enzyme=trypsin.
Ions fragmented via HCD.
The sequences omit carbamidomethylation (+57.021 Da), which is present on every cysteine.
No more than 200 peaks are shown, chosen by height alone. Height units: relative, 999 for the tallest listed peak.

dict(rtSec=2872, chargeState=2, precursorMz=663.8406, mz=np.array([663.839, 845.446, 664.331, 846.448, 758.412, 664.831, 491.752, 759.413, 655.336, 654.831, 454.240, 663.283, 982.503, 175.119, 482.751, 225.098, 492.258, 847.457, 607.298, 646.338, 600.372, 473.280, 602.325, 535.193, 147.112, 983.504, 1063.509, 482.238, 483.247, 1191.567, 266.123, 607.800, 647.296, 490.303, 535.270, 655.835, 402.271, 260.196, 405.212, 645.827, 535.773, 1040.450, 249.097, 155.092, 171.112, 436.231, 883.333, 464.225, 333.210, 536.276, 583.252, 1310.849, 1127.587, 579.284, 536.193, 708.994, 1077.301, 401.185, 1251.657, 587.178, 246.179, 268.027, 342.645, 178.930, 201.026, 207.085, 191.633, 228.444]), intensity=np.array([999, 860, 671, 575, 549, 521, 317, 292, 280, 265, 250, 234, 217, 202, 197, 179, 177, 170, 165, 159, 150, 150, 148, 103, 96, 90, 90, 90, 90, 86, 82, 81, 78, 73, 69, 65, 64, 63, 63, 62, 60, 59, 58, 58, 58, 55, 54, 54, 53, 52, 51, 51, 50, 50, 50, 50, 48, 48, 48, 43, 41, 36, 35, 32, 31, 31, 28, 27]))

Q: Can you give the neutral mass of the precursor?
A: Subtract 1.00728 from the m/z and multiply the result by 2: 1325.667 Da.

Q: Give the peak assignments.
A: {"175.119": "y1 +R", "473.280": "y4 +NAL", "602.325": "y5 +E", "758.412": "y7 +GV", "845.446": "y8 +S", "982.503": "y9 +H", "491.752": "y9 2+", "535.270": "y10 2+ +S", "607.298": "y12 2+ +GS", "171.112": "b2 +LG", "482.238": "b5 +SSH", "482.751": "y9-H2O 2+", "464.225": "b5-H2O", "454.240": "a5", "654.831": "precursor-H2O 2+", "663.839": "precursor 2+", "207.085": "int SH-H2O", "225.098": "int SH", "492.258": "y9 2+ isotope", "535.773": "y10 2+ isotope", "536.276": "y10 2+ 2nd isotope", "607.800": "y12 2+ isotope", "655.336": "precursor-H2O 2+ isotope", "655.835": "precursor-H2O 2+ 2nd isotope", "759.413": "y7 isotope", "846.448": "y8 isotope", "847.457": "y8 2nd isotope", "983.504": "y9 isotope"}

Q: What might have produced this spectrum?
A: LGSSHSGVENALR [confident]